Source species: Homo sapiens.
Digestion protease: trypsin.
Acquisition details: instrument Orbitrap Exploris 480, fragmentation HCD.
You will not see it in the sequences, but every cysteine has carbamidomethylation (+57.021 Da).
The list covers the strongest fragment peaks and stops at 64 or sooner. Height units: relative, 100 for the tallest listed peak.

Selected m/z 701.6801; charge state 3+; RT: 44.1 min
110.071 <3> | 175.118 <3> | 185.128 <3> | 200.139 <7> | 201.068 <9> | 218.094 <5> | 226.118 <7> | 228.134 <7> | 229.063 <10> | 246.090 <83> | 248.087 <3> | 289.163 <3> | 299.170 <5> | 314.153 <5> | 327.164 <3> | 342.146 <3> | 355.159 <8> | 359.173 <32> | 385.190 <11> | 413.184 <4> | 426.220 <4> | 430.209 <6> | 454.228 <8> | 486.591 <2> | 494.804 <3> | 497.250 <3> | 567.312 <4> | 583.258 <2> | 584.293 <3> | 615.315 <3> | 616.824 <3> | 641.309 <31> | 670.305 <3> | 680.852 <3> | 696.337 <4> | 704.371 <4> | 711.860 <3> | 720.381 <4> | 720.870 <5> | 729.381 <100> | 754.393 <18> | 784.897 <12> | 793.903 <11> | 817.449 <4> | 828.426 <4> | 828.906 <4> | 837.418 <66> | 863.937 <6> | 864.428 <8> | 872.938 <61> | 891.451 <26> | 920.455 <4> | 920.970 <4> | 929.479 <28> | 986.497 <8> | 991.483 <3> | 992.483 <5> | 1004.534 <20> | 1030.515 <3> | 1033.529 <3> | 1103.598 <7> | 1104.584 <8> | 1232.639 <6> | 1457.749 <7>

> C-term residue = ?
The residue is arginine (R).

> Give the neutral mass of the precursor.
Applying (m/z − 1.00728) × 3 yields 2102.018 Da.

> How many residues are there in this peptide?
Residue count: 19.

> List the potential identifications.
MNLASEPQEVLHIGSAHNR
Confidence: 99%

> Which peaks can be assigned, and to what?
m/z 175.12: y(1) +R
m/z 289.16: y(2) +N
m/z 426.22: y(3) +H
m/z 497.25: y(4) +A
m/z 584.29: y(5) +S
m/z 641.31: y(6) +G
m/z 754.39: y(7) +I
m/z 891.45: y(8) +H
m/z 1004.53: y(9) +L
m/z 1103.60: y(10) +V
m/z 1232.64: y(11) +E
m/z 616.82: y(11)^2
m/z 680.85: y(12)^2 +Q
m/z 1457.75: y(13) +P
m/z 729.38: y(13)^2
m/z 793.90: y(14)^2 +E
m/z 837.42: y(15)^2 +S
m/z 872.94: y(16)^2 +A
m/z 929.48: y(17)^2 +L
m/z 986.50: y(18)^2 +N
m/z 246.09: b(2) +MN
m/z 359.17: b(3) +L
m/z 430.21: b(4) +A
m/z 720.38: y(13)-H2O^2
m/z 720.87: y(13)-NH3^2
m/z 784.90: y(14)-H2O^2
m/z 828.91: y(15)-NH3^2
m/z 863.94: y(16)-H2O^2
m/z 864.43: y(16)-NH3^2
m/z 920.97: y(17)-NH3^2
m/z 229.06: b(2)-NH3
m/z 342.15: b(3)-NH3
m/z 413.18: b(4)-NH3
m/z 218.09: a(2)
m/z 185.13: LA internal
m/z 200.14: NL-CO internal
m/z 226.12: PQ internal
m/z 228.13: NL internal
m/z 299.17: NLA internal
m/z 355.16: EPQ internal
m/z 454.23: PQEV internal
m/z 567.31: PQEVL internal
m/z 704.37: PQEVLH internal
m/z 110.07: imm. H